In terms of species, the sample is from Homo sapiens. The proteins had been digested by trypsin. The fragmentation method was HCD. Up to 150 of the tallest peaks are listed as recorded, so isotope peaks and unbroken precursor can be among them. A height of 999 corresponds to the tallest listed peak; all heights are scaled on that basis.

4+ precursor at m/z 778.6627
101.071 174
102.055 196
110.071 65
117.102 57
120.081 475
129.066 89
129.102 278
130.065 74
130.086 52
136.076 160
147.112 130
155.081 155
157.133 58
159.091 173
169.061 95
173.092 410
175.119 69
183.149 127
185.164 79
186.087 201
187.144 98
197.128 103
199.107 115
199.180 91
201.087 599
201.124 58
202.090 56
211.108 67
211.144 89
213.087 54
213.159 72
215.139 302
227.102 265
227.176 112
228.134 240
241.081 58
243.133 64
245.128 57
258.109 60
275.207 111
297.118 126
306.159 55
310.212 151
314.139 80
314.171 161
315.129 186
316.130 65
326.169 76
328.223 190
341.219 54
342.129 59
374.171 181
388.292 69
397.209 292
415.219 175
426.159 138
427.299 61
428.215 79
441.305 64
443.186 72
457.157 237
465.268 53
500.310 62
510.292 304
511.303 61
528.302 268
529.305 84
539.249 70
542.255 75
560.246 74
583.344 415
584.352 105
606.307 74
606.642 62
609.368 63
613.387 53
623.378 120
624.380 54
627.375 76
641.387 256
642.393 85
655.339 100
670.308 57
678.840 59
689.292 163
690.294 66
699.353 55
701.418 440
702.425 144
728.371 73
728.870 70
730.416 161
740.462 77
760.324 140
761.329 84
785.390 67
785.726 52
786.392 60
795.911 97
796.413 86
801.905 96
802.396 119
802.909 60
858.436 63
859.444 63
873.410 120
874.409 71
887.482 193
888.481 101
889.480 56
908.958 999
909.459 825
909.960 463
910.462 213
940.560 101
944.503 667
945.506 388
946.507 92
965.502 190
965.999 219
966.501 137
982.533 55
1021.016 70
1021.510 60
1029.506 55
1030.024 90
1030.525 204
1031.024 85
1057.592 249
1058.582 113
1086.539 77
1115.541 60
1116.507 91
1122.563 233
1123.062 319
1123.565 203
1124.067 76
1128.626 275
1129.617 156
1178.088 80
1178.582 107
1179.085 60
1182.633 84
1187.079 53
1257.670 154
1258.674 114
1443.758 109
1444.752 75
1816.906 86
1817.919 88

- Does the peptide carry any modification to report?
  No reportable modification.

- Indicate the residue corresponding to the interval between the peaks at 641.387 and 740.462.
  Gap of 99.075 observed, consistent with residue mass 99.068 for valine (V).

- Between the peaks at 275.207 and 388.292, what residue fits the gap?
  The gap equals 113.085 and corresponds to leucine or isoleucine (L/I), which has a residue mass of 113.084.

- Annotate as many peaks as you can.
  147.112 (y1 +K), 275.207 (y2 +K), 388.292 (y3 +I), 701.418 (y6 +PSE), 887.482 (y8 +GE), 944.503 (y9 +G), 1057.592 (y10 +L), 1128.626 (y11 +A), 1257.670 (y12 +E), 1443.758 (y13 +W), 795.911 (y14^2 +F), 1816.906 (y16 +PE), 908.958 (y16^2), 606.307 (y16^3), 965.502 (y17^2 +L), 1030.024 (y18^2 +E), 1122.563 (y20^2 +GQ), 201.087 (b2 +AE), 314.171 (b3 +I), 415.219 (b4 +T), 528.302 (b5 +L), 641.387 (b6 +L), 740.462 (b7 +V), 1182.633 (b11), 129.102 (y1-H2O), 130.086 (y1-NH3), 500.310 (y4-NH3), 1021.016 (y18-H2O^2), 1178.088 (y21-NH3^2), 397.209 (b4-H2O), 510.292 (b5-H2O), 623.378 (b6-H2O), 173.092 (a2), 613.387 (a6), 183.149 (internal LP-CO), 185.164 (internal LV-CO), 186.087 (internal QG), 187.144 (internal IT-CO), 197.128 (internal IT-H2O), 199.107 (internal PE-CO), 199.180 (internal LL-CO), 211.144 (internal LP), 213.159 (internal LV), 215.139 (internal IT), 227.102 (internal PE), 227.176 (internal LL), 228.134 (internal VQ), 243.133 (internal EI), 258.109 (internal QE), 297.118 (internal GQE-H2O), 310.212 (internal ITL-H2O), 315.129 (internal GQE), 316.130 (internal WE), 328.223 (internal ITL), 341.219 (internal LVQ), 374.171 (internal PEF), 428.215 (internal GQEL), 441.305 (internal ITLL), 443.186 (internal QGQE), 560.246 (internal PEFW), 689.292 (internal PEFWE), 760.324 (internal PEFWEA), 101.071 (imm. Q), 102.055 (imm. E), 120.081 (imm. F), 159.091 (imm. W), 202.090 (b2+i), 529.305 (b5+i), 606.642 (y16^3+i), 624.380 (b6-H2O+i), 642.393 (b6+i), 690.294 (internal PEFWE+i), 702.425 (y6+i), 761.329 (internal PEFWEA+i), 796.413 (y14^2+i), 888.481 (y8+i), 889.480 (y8+2i), 909.459 (y16^2+i), 909.960 (y16^2+2i), 910.462 (y16^2+3i), 945.506 (y9+i), 946.507 (y9+2i), 965.999 (y17^2+i), 966.501 (y17^2+2i), 1021.510 (y18-H2O^2+i), 1030.525 (y18^2+i), 1031.024 (y18^2+2i), 1123.062 (y20^2+i), 1123.565 (y20^2+2i), 1124.067 (y20^2+3i), 1178.582 (y21-NH3^2+i), 1179.085 (y21-NH3^2+2i), 1258.674 (y12+i), 1444.752 (y13+i), 1817.919 (y16+i)

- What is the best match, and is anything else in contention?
  AEITLLVQGQELPEFWEALGGEPSEIKK [99%]